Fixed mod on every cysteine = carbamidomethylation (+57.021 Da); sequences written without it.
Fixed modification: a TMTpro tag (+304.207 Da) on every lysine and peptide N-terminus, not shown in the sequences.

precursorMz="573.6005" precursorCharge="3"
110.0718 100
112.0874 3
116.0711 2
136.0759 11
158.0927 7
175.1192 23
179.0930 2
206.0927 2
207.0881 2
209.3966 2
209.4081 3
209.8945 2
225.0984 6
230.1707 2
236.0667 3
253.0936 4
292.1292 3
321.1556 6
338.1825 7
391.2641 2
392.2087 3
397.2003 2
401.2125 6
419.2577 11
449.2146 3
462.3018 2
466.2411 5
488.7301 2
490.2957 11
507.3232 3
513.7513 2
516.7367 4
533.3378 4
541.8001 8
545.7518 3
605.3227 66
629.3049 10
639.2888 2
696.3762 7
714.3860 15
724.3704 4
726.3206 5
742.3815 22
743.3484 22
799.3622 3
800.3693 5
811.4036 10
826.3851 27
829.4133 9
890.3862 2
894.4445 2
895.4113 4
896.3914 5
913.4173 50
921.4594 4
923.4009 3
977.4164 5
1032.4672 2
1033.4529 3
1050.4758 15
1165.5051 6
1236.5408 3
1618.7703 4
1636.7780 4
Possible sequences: {"NADHSM[Oxidation]NYQYR": "99%"}
Mods: oxidation on M6; Elemental formula: C66[13C]7H108N20[15N]2O24S; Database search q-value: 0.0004; Source protein: Interleukin enhancer-binding factor 3 (ILF3, Q12906); Taxon: Homo sapiens; Neutral mass: 1717.780 Da; Order taken from the database: none
Peak assignments:
mz,ion
110.07,immonium H
605.32,b3
913.42,y7-64
826.39,y6-64
175.12,y1
743.35,y5
742.38,b4
1050.48,y8-64
714.39,a4
136.08,immonium Y
419.26,b1
490.30,b2
629.30,y4
811.40,b5-18
829.41,b5
338.18,y2
158.09,y1-17
1165.51,y9-64
225.10,internal-HS
321.16,y2-17
466.24,y3
726.32,y5-17
977.42,y7
724.37,b4-18
253.09,internal-DH
1236.54,b8-17
449.21,y3-17
292.13,internal-YQ
112.09,immonium R-17
545.75,b7^2+
391.26,a1
890.39,y6
207.09,internal-HS-18
488.73,b6^2+
462.30,a2

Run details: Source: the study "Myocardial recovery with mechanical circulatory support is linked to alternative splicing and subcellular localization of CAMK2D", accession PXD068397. organism=Homo sapiens. Proteins were proteolysed with trypsin. Which instrument? Q Exactive HF-X. Where isotope peaks gave a fragment's charge, it was converted to its singly charged m/z.